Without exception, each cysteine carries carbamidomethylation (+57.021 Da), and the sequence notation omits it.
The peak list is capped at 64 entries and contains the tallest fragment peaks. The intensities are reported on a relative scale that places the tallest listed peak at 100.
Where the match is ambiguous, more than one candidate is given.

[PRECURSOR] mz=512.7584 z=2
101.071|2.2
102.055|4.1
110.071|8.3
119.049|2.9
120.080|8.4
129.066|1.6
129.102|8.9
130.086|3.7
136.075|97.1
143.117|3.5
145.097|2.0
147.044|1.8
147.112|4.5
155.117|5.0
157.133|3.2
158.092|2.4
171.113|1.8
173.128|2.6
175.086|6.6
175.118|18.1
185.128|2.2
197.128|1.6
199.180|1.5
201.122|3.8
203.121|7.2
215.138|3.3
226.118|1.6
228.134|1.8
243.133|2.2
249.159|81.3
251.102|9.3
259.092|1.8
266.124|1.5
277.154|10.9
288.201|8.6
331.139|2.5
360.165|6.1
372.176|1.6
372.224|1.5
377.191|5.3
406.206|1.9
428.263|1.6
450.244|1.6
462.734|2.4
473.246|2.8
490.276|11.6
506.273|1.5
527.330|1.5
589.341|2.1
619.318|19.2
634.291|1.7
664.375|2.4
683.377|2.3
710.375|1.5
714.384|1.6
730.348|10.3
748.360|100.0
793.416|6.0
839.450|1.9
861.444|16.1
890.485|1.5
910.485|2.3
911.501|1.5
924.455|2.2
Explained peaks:
102.055 → E immonium
136.075 → Y immonium
158.092 → y(1)-17
175.118 → y(1)
215.138 → int. IE-28
243.133 → int. IE
249.159 → a(2)
259.092 → int. EE
277.154 → b(2)
360.165 → y(2)-17
372.176 → int. IEE
377.191 → y(2)
473.246 → y(3)-17
490.276 → y(3)
619.318 → y(4)
730.348 → y(5)-18
748.360 → y(5)
861.444 → y(6)
Possible identities: {"YIEELW(+15.99)R": "90%"}
Modified residues: oxidation on W6
Elemental formula: C48H69N11O14
Precursor mass error: -0.3 ppm
Matched intensity: 73%
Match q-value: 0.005
From protein: Ribosomal protein L15 (AXG93_1130s1390, A0A176VJD1)
Position in protein: 6-12
Organism: Marchantia polymorpha
Measured neutral mass: 1023.502 Da
Order not fixed by the main ion series: none

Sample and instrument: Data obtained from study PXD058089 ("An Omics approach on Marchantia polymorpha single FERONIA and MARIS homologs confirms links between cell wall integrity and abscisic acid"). Sample from Marchantia polymorpha. Recorded for this sample: run type: fraction series; material: thallus with rhizoids; pooled conditions: Tak-1, Tak-2, Mpfer-1, Mpmri-1; extract: strong cation exchange fractionation; fraction: SCX fraction 8. The digest was prepared with trypsin. The fragmentation method was HCD, and the measurements were made on Q Exactive Plus.